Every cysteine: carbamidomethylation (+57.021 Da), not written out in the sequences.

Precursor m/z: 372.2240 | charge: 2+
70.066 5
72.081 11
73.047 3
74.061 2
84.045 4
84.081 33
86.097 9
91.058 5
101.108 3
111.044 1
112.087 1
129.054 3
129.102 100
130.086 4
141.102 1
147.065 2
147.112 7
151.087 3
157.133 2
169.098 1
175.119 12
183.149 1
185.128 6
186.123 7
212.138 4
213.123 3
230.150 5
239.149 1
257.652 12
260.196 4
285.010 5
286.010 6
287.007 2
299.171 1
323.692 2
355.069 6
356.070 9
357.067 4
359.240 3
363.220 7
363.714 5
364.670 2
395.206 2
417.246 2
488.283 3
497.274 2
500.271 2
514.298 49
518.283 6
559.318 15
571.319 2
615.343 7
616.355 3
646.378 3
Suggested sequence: KTPAQAK
ID confidence: fairly confident, 95%
Molecular formula: C32H58N10O10 | Theoretical neutral mass: 742.4337 Da | Matched intensity: 63% | Protein: Annexin (A0A7M7QZF3) | Position in protein: 243-249
Matched peaks:
129.102 y1-18
514.298 y5
84.081 Imm-K-17
257.652 y5^2
615.343 y6
147.112 y1
363.220 parent-18^2
230.150 b2
363.714 parent-17^2
70.066 Imm-P
84.045 Imm-Q-17
212.138 b2-18
130.086 y1-17
101.108 a1
213.123 b2-17
417.246 y4
74.061 Imm-T
497.274 y5-17
299.171 b6^2

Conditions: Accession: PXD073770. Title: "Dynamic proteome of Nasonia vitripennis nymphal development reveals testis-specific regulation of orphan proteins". The analysed material came from Nasonia vitripennis. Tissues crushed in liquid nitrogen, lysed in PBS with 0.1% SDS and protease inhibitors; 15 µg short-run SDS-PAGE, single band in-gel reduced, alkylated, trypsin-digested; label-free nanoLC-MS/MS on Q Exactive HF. The digest was prepared with trypsin. Source instrument: Q Exactive HF.